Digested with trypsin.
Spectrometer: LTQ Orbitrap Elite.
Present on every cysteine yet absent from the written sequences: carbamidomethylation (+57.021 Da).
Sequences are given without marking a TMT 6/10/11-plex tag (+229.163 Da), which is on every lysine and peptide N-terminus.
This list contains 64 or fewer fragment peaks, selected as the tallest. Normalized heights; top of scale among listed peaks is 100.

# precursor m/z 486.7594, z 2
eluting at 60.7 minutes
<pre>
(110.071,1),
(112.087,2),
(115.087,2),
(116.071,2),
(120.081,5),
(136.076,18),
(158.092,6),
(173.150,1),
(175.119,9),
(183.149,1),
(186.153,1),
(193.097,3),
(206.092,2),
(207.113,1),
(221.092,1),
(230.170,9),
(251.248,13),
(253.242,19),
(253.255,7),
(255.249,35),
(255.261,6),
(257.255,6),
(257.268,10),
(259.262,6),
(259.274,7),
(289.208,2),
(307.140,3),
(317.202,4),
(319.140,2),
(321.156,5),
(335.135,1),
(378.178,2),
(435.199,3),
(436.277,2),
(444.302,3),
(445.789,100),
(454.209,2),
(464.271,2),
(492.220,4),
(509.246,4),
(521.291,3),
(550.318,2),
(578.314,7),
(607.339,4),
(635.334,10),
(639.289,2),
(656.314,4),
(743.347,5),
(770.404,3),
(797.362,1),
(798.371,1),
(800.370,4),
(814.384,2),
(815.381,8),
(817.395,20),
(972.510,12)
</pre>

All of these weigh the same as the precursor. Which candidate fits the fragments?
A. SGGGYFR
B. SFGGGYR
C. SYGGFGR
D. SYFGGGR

B
The counts of b and y ions that match are 3 for A, 8 for B, 3 for C and 3 for D.

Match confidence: very high
Ions assigned: y1 +R (175.119), y5 (509.246), y6 +F (656.314), b1 +S (317.202), b2 +F (464.271), b3 +G (521.291), b4 +G (578.314), b5 +G (635.334), y1-NH3 (158.092), y2-NH3 (321.156), y3-NH3 (378.178), y4-NH3 (435.199), y5-NH3 (492.220), y6-NH3 (639.289), a1 (289.208), a2 (436.277), a4 (550.318), a5 (607.339), precursor (972.510), int(FGGG) (319.140), int(GGGY) (335.135), immonium R-NH3 (112.087), immonium F (120.081), immonium Y (136.076), whole tag (230.170)